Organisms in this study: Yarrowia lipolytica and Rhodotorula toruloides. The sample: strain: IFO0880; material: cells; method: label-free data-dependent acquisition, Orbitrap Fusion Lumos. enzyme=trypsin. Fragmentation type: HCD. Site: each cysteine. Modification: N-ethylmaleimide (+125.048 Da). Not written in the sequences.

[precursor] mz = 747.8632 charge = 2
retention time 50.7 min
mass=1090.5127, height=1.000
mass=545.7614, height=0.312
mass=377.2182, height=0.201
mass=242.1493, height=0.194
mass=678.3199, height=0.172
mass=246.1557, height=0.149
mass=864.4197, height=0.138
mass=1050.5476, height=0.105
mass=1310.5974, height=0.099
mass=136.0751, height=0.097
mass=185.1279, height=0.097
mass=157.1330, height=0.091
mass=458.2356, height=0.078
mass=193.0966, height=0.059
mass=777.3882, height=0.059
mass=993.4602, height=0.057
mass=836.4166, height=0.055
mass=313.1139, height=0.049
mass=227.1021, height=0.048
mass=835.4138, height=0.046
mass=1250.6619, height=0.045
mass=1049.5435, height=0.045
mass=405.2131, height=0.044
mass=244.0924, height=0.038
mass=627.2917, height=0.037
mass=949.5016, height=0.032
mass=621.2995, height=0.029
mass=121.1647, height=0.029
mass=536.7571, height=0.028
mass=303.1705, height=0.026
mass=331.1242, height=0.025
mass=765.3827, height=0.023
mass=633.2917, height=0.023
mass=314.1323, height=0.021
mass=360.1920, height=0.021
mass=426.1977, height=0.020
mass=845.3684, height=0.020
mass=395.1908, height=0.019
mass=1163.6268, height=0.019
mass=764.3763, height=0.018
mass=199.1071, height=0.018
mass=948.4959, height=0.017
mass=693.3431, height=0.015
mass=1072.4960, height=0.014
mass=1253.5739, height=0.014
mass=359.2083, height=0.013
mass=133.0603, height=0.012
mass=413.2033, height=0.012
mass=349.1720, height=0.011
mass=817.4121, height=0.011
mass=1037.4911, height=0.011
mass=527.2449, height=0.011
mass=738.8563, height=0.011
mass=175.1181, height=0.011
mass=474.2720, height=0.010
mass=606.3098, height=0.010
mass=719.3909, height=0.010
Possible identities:
  ALGYPESVGYPDAR (0.99)
PTMs: none | Explained intensity: 79% | Backbone bonds with an ion: 11 of 13 | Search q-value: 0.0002 | Order not fixed by the main ion series: A1-L2, P11-D12
Peak assignments: 175.1181 y1+ | 246.1557 y2+ | 458.2356 y4+ | 621.2995 y5+ | 678.3199 y6+ | 777.3882 y7+ | 864.4197 y8+ | 993.4602 y9+ | 1090.5127 y10+ | 545.7614 y10++ | 1253.5739 y11+ | 627.2917 y11++ | 1310.5974 y12+ | 185.1279 b2+ | 242.1493 b3+ | 405.2131 b4+ | 817.4121 b8+ | 1037.4911 b10+ | 1072.4960 y10-H2O+ | 536.7571 y10-H2O++ | 157.1330 a2+ | 377.2182 a4+ | 738.8563 p-H2O++ | 199.1071 internal-PE-CO | 227.1021 internal-PE | 314.1323 internal-PES | 413.2033 internal-PESV | 136.0751 immonium Y
Further peaks fit a co-eluting peptide: DQSITIAASSGLSDK [z=2] - 244.0924 b2+ | 331.1242 b3+ | 349.1720 y3+ | 606.3098 y6+ | 693.3431 y7+ | 764.3763 y8+ | 835.4138 y9+ | 948.4959 y10+ | 1049.5435 y11+